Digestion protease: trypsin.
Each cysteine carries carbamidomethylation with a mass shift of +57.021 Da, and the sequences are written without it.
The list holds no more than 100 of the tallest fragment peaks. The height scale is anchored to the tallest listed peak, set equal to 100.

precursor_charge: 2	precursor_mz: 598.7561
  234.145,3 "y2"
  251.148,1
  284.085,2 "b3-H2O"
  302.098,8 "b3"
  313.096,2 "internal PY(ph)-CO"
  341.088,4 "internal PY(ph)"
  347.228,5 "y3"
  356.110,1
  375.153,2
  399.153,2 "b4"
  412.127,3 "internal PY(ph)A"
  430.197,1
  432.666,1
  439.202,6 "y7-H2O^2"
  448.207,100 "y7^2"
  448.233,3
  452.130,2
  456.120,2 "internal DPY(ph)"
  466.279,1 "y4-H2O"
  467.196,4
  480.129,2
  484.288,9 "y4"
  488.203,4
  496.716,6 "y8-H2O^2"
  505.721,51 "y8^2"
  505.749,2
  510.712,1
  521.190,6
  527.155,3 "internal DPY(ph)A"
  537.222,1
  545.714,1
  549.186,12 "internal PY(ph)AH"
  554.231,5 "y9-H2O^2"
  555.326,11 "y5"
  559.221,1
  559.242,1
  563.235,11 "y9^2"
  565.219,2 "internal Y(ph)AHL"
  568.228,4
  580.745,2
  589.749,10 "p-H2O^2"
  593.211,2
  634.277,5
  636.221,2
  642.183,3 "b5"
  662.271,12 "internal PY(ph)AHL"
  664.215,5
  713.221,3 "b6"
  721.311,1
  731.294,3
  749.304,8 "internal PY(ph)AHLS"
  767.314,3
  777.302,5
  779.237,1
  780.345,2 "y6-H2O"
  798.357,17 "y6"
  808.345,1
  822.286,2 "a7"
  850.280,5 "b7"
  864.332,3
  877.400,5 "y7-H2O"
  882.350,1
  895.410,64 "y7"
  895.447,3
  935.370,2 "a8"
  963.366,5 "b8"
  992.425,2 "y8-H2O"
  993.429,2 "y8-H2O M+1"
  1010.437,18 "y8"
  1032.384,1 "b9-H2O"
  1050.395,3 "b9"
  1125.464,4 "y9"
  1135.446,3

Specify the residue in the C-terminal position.
Residue: lysine (K).

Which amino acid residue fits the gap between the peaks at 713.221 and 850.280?
Observed difference: 137.059. Matching residue: histidine (H). Residue mass: 137.059.

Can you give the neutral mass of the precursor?
1195.498 Da; that is (m/z − 1.00728) times 2.

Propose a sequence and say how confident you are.
ADDPY(ph)AHLSK
Probability: 0.99

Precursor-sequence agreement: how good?
From the calculated m/z, 598.7528, an error of +5.5 ppm follows.

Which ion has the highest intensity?
m/z 448.207 is identified as y7^2, representing the last 7 residues (PYAHLSK), charge 2+.

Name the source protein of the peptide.
ATP-binding cassette sub-family F member 1 (ABCF1, Q8NE71), residues 246 to 255.

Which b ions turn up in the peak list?
b3, b4, b5, b6, b7, b8 and b9.